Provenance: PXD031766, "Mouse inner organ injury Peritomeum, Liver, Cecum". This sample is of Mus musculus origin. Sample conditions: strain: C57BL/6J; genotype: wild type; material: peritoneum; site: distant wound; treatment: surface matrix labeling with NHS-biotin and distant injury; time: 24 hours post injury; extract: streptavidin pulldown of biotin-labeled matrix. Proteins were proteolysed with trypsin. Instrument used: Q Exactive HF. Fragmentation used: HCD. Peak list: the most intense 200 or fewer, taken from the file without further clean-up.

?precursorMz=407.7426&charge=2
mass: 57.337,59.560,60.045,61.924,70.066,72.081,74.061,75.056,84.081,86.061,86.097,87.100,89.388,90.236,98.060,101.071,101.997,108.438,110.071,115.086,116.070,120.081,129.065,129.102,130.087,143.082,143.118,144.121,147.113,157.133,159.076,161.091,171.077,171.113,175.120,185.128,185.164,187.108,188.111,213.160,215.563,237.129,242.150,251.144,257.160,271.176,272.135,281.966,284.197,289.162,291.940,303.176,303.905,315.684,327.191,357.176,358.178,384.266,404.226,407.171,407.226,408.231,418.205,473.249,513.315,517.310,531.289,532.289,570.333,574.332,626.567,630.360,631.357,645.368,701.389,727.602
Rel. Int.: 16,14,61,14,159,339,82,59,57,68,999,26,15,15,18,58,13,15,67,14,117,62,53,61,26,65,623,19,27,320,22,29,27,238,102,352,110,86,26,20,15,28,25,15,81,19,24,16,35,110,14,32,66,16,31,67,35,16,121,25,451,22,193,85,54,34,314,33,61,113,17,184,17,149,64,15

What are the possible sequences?
* LAVLENR (confidence 0.98)

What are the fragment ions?
72.081: imm. V
86.097: imm. L/I
87.100: imm. L/I isotope
143.118: AV-CO internal
144.121: AV-CO internal isotope
157.133: a2
171.113: AV internal
175.120: y1
185.128: b2
185.164: VL-CO internal
213.160: VL internal
272.135: y2-NH3
284.197: b3
289.162: y2
315.684: y5^2
357.176: LEN internal
358.178: LEN internal isotope
418.205: y3
531.289: y4
532.289: y4 isotope
630.360: y5
701.389: y6